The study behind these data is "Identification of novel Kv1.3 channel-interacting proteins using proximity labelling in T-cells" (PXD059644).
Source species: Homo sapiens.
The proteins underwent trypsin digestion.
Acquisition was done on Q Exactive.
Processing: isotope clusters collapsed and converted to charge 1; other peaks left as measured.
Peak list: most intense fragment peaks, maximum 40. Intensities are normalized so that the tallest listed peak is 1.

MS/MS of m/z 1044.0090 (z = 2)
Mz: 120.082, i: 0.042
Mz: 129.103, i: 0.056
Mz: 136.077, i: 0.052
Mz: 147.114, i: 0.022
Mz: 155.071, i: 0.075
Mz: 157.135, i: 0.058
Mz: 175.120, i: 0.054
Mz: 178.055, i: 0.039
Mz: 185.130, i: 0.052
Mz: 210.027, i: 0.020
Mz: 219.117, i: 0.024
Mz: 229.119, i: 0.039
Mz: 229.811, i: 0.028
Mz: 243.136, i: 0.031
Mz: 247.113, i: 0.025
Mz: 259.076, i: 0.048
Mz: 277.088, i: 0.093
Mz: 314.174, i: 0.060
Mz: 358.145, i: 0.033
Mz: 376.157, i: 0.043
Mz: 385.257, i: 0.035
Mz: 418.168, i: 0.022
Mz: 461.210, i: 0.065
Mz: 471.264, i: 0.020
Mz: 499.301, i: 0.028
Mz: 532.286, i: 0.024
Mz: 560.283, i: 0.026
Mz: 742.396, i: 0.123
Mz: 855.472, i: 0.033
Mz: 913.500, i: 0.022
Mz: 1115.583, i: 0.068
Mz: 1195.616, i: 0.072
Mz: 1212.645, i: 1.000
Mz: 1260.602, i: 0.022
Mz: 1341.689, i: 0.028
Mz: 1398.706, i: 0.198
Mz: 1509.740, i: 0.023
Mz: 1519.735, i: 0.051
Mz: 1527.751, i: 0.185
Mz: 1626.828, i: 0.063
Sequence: AIEM(+15.99)VEGEPPYLNENPLR
P(correct): 0.99
Elemental formula: C91H143N23O31S | Mass error: -0.3 ppm | Matched intensity: 87% | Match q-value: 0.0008 | Observed mass: 2086.003 Da | Peptide ends: one end was not made by the enzyme | Stretches of unproven order: A1-I2, P10-Y11, N13-E14, P16-L17
Peak labels: 136.077 is Y immonium, 157.135 is a2, 175.120 is y1, 185.130 is b2, 219.117 is int(M(+15.99)V-CO), 229.119 is int(VE), 243.136 is int(IE), 247.113 is int(M(+15.99)V), 259.076 is int(EM(+15.99)-H2O), 277.088 is int(EM(+15.99)), 314.174 is b3, 358.145 is int(EM(+15.99)V-H2O), 376.157 is int(EM(+15.99)V), 385.257 is y3, 461.210 is b4, 471.264 is int(PPYL), 499.301 is y4, 532.286 is a5, 560.283 is b5, 742.396 is y6, 855.472 is y7, 1115.583 is y9, 1195.616 is y10-NH3, 1212.645 is y10, 1341.689 is y11, 1398.706 is y12, 1509.740 is y13-H2O, 1527.751 is y13, 1626.828 is y14